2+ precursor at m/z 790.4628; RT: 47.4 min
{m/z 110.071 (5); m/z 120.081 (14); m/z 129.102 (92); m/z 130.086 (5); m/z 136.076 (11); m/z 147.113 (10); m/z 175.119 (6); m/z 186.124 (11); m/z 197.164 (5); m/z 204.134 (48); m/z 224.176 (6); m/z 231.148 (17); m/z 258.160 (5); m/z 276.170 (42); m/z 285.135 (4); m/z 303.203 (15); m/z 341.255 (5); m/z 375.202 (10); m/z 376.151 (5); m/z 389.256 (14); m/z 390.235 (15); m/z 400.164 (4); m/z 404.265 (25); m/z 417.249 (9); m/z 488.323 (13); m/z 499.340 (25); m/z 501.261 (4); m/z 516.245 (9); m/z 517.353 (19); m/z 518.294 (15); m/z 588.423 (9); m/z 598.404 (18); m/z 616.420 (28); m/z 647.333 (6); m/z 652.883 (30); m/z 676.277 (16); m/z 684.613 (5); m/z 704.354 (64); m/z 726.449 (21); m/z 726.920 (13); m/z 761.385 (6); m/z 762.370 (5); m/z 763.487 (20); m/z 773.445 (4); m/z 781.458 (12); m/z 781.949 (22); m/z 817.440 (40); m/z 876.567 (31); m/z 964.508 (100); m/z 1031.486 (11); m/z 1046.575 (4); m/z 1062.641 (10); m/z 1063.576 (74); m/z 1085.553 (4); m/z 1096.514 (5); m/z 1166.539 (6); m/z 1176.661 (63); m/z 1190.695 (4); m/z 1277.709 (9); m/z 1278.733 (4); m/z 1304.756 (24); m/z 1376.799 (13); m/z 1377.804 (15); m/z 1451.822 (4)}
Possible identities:
1. KFKLVFLGEQSVGK, 0.99
Error: -1.5 ppm | Matched intensity: 84% | Neutral mass: 1578.911 Da
Marked peaks:
{m/z 110.071 (5) "?"; m/z 120.081 (14) "immonium F"; m/z 129.102 (92) "y(1)-H2O"; m/z 130.086 (5) "y(1)-NH3"; m/z 136.076 (11) "?"; m/z 147.113 (10) "y(1)"; m/z 175.119 (6) "?"; m/z 186.124 (11) "y(2)-H2O"; m/z 197.164 (5) "?"; m/z 204.134 (48) "y(2)"; m/z 224.176 (6) "?"; m/z 231.148 (17) "?"; m/z 258.160 (5) "b(2)-H2O"; m/z 276.170 (42) "b(2)"; m/z 285.135 (4) "?"; m/z 303.203 (15) "y(3)"; m/z 341.255 (5) "internal KLV"; m/z 375.202 (10) "?"; m/z 376.151 (5) "?"; m/z 389.256 (14) "internal FKL"; m/z 390.235 (15) "y(4)"; m/z 400.164 (4) "?"; m/z 404.265 (25) "b(3)"; m/z 417.249 (9) "internal VFLG"; m/z 488.323 (13) "internal FKLV"; m/z 499.340 (25) "b(4)-H2O"; m/z 501.261 (4) "y(5)-NH3"; m/z 516.245 (9) "?"; m/z 517.353 (19) "b(4)"; m/z 518.294 (15) "y(5)"; m/z 588.423 (9) "a(5)"; m/z 598.404 (18) "b(5)-H2O"; m/z 616.420 (28) "b(5)"; m/z 647.333 (6) "y(6)"; m/z 652.883 (30) "y(12)++"; m/z 676.277 (16) "?"; m/z 684.613 (5) "?"; m/z 704.354 (64) "y(7)"; m/z 726.449 (21) "?"; m/z 726.920 (13) "?"; m/z 761.385 (6) "?"; m/z 762.370 (5) "?"; m/z 763.487 (20) "b(6)"; m/z 773.445 (4) "?"; m/z 781.458 (12) "precursor-H2O++"; m/z 781.949 (22) "precursor-NH3++"; m/z 817.440 (40) "y(8)"; m/z 876.567 (31) "b(7)"; m/z 964.508 (100) "y(9)"; m/z 1031.486 (11) "?"; m/z 1046.575 (4) "?"; m/z 1062.641 (10) "b(9)"; m/z 1063.576 (74) "y(10)"; m/z 1085.553 (4) "?"; m/z 1096.514 (5) "?"; m/z 1166.539 (6) "?"; m/z 1176.661 (63) "y(11)"; m/z 1190.695 (4) "b(10)"; m/z 1277.709 (9) "b(11)"; m/z 1278.733 (4) "?"; m/z 1304.756 (24) "y(12)"; m/z 1376.799 (13) "b(12)"; m/z 1377.804 (15) "b(12) iso1"; m/z 1451.822 (4) "y(13)"}

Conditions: Derived from Homo sapiens. The protease used was trypsin. Fragmentation mode: HCD.